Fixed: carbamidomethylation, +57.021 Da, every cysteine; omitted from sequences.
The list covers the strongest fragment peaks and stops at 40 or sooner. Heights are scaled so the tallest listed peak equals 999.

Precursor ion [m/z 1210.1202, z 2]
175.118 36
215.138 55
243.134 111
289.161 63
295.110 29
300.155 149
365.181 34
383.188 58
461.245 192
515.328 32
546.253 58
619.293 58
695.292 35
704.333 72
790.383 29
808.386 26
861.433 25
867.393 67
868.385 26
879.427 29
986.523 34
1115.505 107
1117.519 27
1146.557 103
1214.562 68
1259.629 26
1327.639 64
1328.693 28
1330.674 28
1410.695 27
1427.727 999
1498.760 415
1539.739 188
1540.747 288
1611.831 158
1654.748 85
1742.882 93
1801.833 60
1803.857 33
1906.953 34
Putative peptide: IELGTYMLAPAICGGEVELLGGR (0.99)
Elemental formula: C106H175N27O33S2; Bonds covered: 12 of 22; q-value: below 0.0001; Observed mass: 2418.226 Da; Order not fixed by the main ion series: I1-E2, L3-Y6, G14-E18
Fragment matches: 175.118 is y1, 215.138 is a2, 243.134 is b2, 289.161 is y3, 295.110 is int(YM), 515.328 is y5, 790.383 is b7-H2O, 808.386 is b7, 986.523 is y10, 1146.557 is y11, 1259.629 is y12, 1330.674 is y13, 1410.695 is y14-NH3, 1427.727 is y14, 1498.760 is y15, 1611.831 is y16, 1742.882 is y17
Further peaks fit a co-eluting peptide: IEGIGFFDPDIVTFYGADGTGAR/2 at m/z 1209.59, with 300.155 is b3, 461.245 is y5, 704.333 is y8, 867.393 is y9, 879.427 is b8, 1115.505 is y11, 1539.739 is y15, 1801.833 is y17

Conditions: The study covers Alteromonas macleodii and Ruegeria pomeroyi DSS-3. Sample details: strain: DSS-3; material: cells; medium: acetate. Proteins were cut into peptides with trypsin. Instrument used: Orbitrap Fusion.